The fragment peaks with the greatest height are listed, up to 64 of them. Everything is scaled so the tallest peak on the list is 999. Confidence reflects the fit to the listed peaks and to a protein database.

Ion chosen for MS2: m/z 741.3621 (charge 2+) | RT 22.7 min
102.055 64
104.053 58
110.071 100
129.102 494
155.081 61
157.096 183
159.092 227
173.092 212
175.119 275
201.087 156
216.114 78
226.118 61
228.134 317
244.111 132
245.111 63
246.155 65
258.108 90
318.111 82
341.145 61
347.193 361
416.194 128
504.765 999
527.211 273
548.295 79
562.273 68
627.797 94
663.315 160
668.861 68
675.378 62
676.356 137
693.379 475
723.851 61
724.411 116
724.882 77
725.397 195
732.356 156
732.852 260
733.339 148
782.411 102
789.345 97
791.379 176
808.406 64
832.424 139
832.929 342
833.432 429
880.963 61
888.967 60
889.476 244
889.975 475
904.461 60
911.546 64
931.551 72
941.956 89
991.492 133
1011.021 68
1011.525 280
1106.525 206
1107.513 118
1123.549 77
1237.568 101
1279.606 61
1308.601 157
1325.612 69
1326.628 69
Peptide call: GVAMDSLDQYRAR (99%)
Molecular formula: C61H100N20O21S | Theoretical neutral mass: 1480.7093 Da | Explained intensity: 47% | Bonds covered: 8 of 12 | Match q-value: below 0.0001 | Protein match: Nitroreductase (Amuc_1440, B2UKY9) | Position in protein: 107-119 | Order not fixed by the main ion series: G1-V2, S6-L7, Q9-R11
Assigned peaks:
175.119	y1+
246.155	y2+
693.379	y5+
808.406	y6+
504.765	y8++
1123.549	y9+
562.273	y9++
627.797	y10++
663.315	y11++
157.096	b2+
228.134	b3+
789.345	b8+
548.295	y4-NH3+
676.356	y5-NH3+
791.379	y6-NH3+
904.461	y7-NH3+
991.492	y8-NH3+
1106.525	y9-NH3+
1237.568	y10-NH3+
1308.601	y11-NH3+
129.102	a2+
732.356	prec-H2O++
732.852	prec-NH3++
318.111	internal-AMD
104.053	imm M

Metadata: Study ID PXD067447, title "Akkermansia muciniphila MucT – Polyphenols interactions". The biological source of the sample is Akkermansia muciniphila ATCC BAA-835. Sample conditions: strain: MucT (ATCC BAA-835); material: cells; medium: basal medium; treatment: vehicle control; time: 12 h. Cleaved with trypsin. Acquisition details: instrument Orbitrap Exploris 480, fragmentation HCD.